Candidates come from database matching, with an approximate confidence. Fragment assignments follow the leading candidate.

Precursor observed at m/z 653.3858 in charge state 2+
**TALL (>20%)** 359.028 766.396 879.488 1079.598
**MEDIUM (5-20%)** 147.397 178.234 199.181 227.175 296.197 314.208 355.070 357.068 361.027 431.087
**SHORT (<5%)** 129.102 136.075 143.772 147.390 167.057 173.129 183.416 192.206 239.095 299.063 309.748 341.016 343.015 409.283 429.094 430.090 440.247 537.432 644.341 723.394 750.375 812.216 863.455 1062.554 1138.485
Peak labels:
ion	m/z
y6	766.396
y9	1079.598
y7	879.488
a2	199.181
b3	314.208
b3-H2O	296.197
b2	227.175
y9-NH3	1062.554
b4-H2O	409.283
y7++	440.247
Hits:
1) IISILPQTHQR 90%
Modified residues: none
Precursor error: +0.4 ppm
Explained intensity: 62%
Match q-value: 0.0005
Organism: Trichoplusia ni
Residues the ladder does not order: P6-R11

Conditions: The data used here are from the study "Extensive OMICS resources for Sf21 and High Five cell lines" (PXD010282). The study covers Spodoptera frugiperda and Trichoplusia ni. Sample details: strain: High Five; material: cells; extract: tryptic peptides, high pH reversed-phase prefractionated; method: MaxQuant Andromeda peak list, HCD FTMS. Peptides were generated by digestion with trypsin. Multiply charged fragments may be listed at their singly charged m/z, since the data were charge-deconvoluted.